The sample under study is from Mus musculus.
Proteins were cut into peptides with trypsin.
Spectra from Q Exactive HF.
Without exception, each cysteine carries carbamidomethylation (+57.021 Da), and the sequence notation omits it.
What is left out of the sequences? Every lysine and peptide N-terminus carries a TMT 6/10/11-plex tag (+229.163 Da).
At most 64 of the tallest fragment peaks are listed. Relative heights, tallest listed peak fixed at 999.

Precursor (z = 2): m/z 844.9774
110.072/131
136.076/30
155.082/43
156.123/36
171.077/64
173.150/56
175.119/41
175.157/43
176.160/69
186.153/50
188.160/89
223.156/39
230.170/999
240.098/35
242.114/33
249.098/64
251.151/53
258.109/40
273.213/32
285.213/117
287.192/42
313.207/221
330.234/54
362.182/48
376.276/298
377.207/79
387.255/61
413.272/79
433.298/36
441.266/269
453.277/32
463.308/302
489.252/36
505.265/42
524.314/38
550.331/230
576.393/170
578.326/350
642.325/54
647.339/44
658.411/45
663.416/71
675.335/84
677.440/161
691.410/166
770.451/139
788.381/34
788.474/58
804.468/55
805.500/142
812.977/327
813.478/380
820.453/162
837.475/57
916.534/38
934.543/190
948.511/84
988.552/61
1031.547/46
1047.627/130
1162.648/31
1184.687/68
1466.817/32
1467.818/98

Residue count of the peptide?
Number of residues: 10.

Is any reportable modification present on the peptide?
Yes, list oxidation on M1.

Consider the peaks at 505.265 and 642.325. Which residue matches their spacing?
That is a gap of 137.060, so it matches histidine (H) (residue mass 137.059).

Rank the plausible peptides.
  M[Oxidation]QHLEQTLSK: confident, 99%

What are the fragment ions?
{"110.07": "imm(H)", "230.17": "intact tag", "376.28": "y1", "377.21": "b1", "441.27": "b2-CH4SO", "463.31": "y2", "505.27": "b2", "524.31": "y7++", "576.39": "y3", "578.33": "b3-CH4SO", "642.33": "b3", "677.44": "y4", "691.41": "b4-CH4SO", "788.47": "y5-NH3", "805.50": "y5", "812.98": "precursor-CH4SO++", "813.48": "precursor-CH4SO++ M+1", "820.45": "b5-CH4SO", "916.53": "y6-H2O", "934.54": "y6", "948.51": "b6-CH4SO", "1047.63": "y7", "1162.65": "b8-CH4SO", "1184.69": "y8"}

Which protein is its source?
Alpha-1-antitrypsin 1-1 (Serpina1a, P07758), residues 278 to 287; it is shared, with other genes numbering 2.

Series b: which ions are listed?
b1, b2 and b3.